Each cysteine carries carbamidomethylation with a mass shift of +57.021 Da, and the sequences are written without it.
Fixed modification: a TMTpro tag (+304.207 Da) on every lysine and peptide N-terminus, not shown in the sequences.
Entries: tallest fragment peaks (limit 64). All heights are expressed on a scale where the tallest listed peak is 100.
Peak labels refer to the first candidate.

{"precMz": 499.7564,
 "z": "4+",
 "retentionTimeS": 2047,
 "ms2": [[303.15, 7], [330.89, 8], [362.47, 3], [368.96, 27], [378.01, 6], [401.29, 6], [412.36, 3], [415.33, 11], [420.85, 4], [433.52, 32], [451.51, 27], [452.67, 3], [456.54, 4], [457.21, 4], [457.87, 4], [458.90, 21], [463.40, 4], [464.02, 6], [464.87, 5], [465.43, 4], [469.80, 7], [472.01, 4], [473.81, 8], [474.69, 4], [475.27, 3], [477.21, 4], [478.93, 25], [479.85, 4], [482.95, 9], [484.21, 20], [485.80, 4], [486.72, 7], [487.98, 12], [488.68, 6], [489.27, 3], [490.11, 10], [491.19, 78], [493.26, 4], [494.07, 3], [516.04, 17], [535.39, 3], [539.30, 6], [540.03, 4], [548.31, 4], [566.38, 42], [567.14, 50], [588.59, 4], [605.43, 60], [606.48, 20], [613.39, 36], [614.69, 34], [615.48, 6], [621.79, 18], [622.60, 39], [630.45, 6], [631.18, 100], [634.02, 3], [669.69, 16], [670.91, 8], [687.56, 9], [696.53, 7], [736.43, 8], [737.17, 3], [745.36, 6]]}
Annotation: 516.04 [y6 2+] | 566.38 [y7 2+ +T] | 631.18 [y8 2+ +E] | 605.43 [b3 +GQD] | 736.43 [b4 +M] | 368.96 [b4 2+] | 484.21 [b6 2+ +ET] | 687.56 [y9-H2O 2+] | 433.52 [y1-H2O or b5 2+] | 451.51 [y1 or y5 2+] | 606.48 [b3 iso1]
Possible peptides:
#1 GQDMETEAHQNK | 99%
Mods: only the fixed ones
Mass error: -0.6 ppm
Share of listed intensity explained: 40%
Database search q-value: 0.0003
Source protein: Transmembrane emp24 domain-containing protein 2 (Tmed2, Q9R0Q3)
Order not shown by the fragments: G1-D3, E7-K12

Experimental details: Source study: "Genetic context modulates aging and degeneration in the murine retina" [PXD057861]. This sample is of Mus musculus origin. Sample conditions: material: retina; mixed conditions: nine mouse strains at 4, 12 and 18 months, both sexes, plus pooled carrier channel. Protease used: trypsin. Instrument used: Orbitrap Eclipse. Fragmentation used: CID. Fragment masses are of low resolution, good to about 0.5 m/z.